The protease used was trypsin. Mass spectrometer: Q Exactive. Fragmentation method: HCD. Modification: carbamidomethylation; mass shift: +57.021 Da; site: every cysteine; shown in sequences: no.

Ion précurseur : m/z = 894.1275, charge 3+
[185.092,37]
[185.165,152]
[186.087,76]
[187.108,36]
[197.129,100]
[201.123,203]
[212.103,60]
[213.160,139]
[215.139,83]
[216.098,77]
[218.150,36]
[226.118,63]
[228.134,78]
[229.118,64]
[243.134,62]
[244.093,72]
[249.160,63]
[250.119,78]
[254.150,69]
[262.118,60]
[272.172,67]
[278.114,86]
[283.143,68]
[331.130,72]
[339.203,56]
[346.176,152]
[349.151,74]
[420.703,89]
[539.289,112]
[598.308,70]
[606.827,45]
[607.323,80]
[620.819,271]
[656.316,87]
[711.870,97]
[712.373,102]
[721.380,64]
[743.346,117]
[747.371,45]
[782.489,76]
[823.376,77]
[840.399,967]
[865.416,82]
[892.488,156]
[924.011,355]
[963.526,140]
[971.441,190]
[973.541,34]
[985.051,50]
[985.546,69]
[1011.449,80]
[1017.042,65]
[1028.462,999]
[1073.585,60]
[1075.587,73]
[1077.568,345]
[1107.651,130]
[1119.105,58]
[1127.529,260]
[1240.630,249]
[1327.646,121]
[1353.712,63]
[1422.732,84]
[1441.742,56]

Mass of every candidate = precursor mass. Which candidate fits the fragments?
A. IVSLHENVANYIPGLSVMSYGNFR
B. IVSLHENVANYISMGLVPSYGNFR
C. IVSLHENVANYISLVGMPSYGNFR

The answer is C.

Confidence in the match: almost certain, 98%
Annotated peaks: 185.092 (internal PS), 185.165 (a2), 186.087 (internal AN), 187.108 (internal VS), 201.123 (internal SL), 213.160 (b2), 216.098 (internal EN-CO), 244.093 (internal EN), 250.119 (internal NY-CO), 262.118 (internal NF), 278.114 (internal NY), 349.151 (internal ANY), 420.703 (y7++), 539.289 (b10++), 620.819 (b11++), 656.316 (y5), 711.870 (b13-H2O++), 712.373 (b13-H2O++ 13C), 743.346 (y6), 823.376 (y7-NH3), 840.399 (y7), 892.488 (b8), 963.526 (b9), 971.441 (y8), 1028.462 (y9), 1077.568 (b10), 1127.529 (y10), 1240.630 (b11), 1327.646 (y12), 1353.712 (b12), 1422.732 (b13-H2O)